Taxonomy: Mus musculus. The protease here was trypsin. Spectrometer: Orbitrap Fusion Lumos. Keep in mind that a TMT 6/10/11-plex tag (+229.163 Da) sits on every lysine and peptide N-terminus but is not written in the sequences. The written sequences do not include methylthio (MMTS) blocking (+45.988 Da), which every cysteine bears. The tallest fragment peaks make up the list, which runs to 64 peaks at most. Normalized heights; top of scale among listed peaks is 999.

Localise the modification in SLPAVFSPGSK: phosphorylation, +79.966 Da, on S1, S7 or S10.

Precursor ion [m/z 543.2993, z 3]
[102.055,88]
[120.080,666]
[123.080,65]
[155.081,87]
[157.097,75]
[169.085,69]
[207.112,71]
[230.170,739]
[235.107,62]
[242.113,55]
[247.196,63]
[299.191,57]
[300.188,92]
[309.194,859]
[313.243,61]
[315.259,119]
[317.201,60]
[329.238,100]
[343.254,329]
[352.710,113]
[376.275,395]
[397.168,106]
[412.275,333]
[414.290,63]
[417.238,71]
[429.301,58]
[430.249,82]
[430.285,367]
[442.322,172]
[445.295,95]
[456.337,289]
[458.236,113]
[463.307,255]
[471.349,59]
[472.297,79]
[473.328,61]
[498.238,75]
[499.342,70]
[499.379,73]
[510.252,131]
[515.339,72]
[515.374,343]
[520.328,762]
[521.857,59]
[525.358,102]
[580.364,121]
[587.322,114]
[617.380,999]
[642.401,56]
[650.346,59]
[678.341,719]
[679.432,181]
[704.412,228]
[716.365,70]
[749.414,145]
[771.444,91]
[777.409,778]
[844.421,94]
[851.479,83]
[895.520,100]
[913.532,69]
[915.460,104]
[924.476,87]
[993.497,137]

So it is S1: S(+79.97)LPAVFSPGSK. It is S1, and not S7, that fits b4 at 678.341, y5 at 704.412 and b5 at 777.409. Ion evidence (y4++ at 309.194, y4 at 617.380 and b5 at 777.409) fits S1, not S10.

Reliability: very strong, 99%
Annotation:
617.380 → y4
309.194 → y4++
777.409 → b5
520.328 → y3
230.170 → tag ion
678.341 → b4
120.080 → Imm-F
376.275 → y1
412.275 → b2-H3PO4
463.307 → y2
704.412 → y5
679.432 → b5-H3PO4
749.414 → a5
993.497 → b7-H2O
510.252 → b2
580.364 → b4-H3PO4
352.710 → y5++
397.168 → b1
445.295 → y2-H2O
300.188 → y4-H2O++
924.476 → b6
155.081 → int. PG
851.479 → y6
207.112 → int. FS-CO
417.238 → y6-H2O++
913.532 → b7-H3PO4
235.107 → int. FS
650.346 → a4
242.113 → int. SPG